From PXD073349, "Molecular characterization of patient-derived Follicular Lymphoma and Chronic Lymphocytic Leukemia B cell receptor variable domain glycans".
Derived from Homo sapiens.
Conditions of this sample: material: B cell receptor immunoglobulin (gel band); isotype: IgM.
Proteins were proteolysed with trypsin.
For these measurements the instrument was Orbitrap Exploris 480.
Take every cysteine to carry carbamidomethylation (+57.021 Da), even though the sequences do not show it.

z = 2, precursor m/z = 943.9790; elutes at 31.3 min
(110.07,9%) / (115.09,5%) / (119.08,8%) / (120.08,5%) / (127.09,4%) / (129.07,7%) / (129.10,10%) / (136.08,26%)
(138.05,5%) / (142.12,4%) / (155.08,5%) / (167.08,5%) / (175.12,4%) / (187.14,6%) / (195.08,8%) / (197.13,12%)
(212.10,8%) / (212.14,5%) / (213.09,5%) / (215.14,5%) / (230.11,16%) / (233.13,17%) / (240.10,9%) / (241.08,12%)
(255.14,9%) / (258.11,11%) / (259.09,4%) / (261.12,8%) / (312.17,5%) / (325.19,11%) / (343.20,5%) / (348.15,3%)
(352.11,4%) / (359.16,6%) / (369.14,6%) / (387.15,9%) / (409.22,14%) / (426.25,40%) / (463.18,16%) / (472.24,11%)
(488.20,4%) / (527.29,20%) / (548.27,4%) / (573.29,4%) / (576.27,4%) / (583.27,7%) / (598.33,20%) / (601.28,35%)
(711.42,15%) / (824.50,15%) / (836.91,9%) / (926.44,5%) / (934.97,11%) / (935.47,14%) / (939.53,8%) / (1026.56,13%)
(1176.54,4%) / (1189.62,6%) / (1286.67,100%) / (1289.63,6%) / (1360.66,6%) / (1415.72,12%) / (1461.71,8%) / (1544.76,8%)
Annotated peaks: [(1286.67, "y_12"), (426.25, "y_4"), (601.28, "b_5"), (136.08, "immonium Y"), (527.29, "y_5"), (598.33, "y_6"), (233.13, "internal-PY-CO"), (230.11, "internal-TQ"), (463.18, "internal-PYSD"), (824.50, "y_8"), (711.42, "y_7"), (409.22, "y_4-NH3"), (935.47, "precursor-H2O^2 13C"), (1026.56, "y_10"), (241.08, "internal-EE-H2O"), (197.13, "b_2-H2O"), (1415.72, "y_13"), (258.11, "internal-QE"), (472.24, "b_4"), (325.19, "b_3-H2O"), (934.97, "precursor-H2O^2"), (387.15, "internal-QEE"), (836.91, "y_15^2"), (240.10, "internal-QE-H2O"), (255.14, "y_2-NH3"), (939.53, "y_9"), (212.10, "internal-TQ-H2O"), (1461.71, "b_13"), (261.12, "internal-PY"), (1544.76, "y_14"), (583.27, "b_5-H2O"), (1289.63, "b_11"), (1360.66, "b_12"), (369.14, "internal-QEE-H2O"), (187.14, "a_2"), (359.16, "internal-TQE"), (1189.62, "y_11"), (215.14, "b_2"), (312.17, "y_3-NH3"), (343.20, "b_3"), (155.08, "internal-PG"), (576.27, "internal-PYSDI"), (1176.54, "b_10"), (127.09, "internal-PG-CO"), (175.12, "y_1"), (488.20, "internal-TQEE"), (573.29, "a_5"), (259.09, "internal-EE"), (348.15, "internal-PYS")]
Peptide candidates: {"LTQEEPYSDIIATPGPR": "99%"}
PTMs: none; Elemental formula: C83H131N21O29; Precursor error: +0.7 ppm; Matched intensity: 87%; From protein: Double-strand-break repair protein rad21 homolog (RAD21, O60216); Protein's organism: Homo sapiens; Cleavage: one end was not made by the enzyme; Order not fixed by the main ion series: L1-T2, P14-P16